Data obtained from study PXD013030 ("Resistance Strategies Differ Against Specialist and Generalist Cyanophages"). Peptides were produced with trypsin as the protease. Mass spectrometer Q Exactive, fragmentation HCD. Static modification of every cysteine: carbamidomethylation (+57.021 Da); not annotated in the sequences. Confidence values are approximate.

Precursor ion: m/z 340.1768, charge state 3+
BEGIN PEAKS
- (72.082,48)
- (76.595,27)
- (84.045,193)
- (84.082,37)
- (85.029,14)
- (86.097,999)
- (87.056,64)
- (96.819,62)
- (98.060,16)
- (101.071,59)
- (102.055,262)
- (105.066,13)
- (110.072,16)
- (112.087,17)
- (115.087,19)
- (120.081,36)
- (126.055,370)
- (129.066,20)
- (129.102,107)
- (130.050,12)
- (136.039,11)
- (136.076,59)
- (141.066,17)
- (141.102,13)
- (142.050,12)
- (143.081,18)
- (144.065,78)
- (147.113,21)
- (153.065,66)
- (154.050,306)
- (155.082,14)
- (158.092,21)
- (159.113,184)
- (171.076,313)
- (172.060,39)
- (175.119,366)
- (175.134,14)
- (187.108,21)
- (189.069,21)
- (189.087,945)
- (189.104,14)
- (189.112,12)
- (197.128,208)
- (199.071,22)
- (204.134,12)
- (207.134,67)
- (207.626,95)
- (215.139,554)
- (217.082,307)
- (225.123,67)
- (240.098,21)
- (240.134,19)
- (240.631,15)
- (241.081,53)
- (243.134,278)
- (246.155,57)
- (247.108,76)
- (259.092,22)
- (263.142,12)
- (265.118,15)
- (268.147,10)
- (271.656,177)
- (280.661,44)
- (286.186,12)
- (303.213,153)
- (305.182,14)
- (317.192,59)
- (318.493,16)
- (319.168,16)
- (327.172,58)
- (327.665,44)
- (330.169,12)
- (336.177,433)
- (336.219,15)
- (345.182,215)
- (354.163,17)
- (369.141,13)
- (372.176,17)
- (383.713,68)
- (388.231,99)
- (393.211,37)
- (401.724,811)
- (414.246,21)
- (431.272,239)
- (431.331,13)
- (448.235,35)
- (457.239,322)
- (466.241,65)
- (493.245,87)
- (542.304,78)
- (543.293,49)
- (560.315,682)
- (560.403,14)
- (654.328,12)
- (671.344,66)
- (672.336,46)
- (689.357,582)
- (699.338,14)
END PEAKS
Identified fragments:
ion	m/z
y1+	175.119
y2+	303.213
y3+	431.272
y4+	560.315
y4++	280.661
y5+	689.357
y5++	345.182
y6++	401.724
y7++	466.241
b2+	217.082
b3+	330.169
y1-NH3+	158.092
y2-NH3+	286.186
y3-NH3+	414.246
y3-NH3++	207.626
y4-H2O+	542.304
y4-NH3+	543.293
y4-H2O++	271.656
y5-H2O+	671.344
y5-NH3+	672.336
y5-H2O++	336.177
y6-NH3++	393.211
y7-H2O++	457.239
b2-H2O+	199.071
a2+	189.087
internal-EL-CO	215.139
internal-EL-H2O	225.123
internal-EE-H2O	241.081
internal-EL	243.134
internal-EE	259.092
internal-ELE-H2O	354.163
internal-ELE	372.176
imm(E-H2O)	84.045
imm(K-NH3)	84.082
imm(L/I)	86.097
imm(Q)	101.071
imm(E)	102.055
imm(R-NH3)	112.087
Plausible peptides:
1. SELEEQKR | 99%
Modified residues: none; Chemical formula: C41H71N13O17; Monoisotopic mass: 1017.5091 Da; Intensity explained: 73%; Cleavages seen: 7 of 7; Precursor neutral mass: 1017.509 Da; Residues whose order the peaks leave open: none